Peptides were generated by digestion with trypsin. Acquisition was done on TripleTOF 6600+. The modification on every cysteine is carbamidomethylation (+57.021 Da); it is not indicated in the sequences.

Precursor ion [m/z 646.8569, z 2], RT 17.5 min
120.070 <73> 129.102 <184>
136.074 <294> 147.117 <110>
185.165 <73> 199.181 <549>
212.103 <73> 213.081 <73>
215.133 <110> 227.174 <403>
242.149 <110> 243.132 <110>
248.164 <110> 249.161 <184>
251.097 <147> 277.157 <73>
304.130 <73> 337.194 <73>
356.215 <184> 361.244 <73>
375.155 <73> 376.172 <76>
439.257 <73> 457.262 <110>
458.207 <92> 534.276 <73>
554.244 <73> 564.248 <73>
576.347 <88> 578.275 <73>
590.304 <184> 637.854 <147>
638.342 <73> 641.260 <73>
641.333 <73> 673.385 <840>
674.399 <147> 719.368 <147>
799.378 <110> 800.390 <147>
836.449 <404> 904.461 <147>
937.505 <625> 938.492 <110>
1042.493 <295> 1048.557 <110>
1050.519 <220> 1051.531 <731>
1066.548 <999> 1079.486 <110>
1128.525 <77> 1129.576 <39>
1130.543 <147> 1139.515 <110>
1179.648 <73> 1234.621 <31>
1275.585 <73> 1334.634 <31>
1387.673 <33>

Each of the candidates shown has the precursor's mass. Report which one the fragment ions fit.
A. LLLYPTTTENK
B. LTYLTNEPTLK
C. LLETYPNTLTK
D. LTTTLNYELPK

The answer is C.

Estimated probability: 99%
Annotated peaks: y1-H2O at 129.102; imm(Y) at 136.074; a2 at 199.181; internal PN at 212.103; b2 at 227.174; internal LE at 243.132; y2 at 248.164; y6^2+ at 337.194; b3 at 356.215; y3 at 361.244; b4-H2O at 439.257; b4 at 457.262; p-H2O^2+ at 637.854; p-NH3^2+ at 638.342; y6 at 673.385; y7 at 836.449; y8 at 937.505; y9 at 1066.548; b10-NH3 at 1129.576; y10 at 1179.648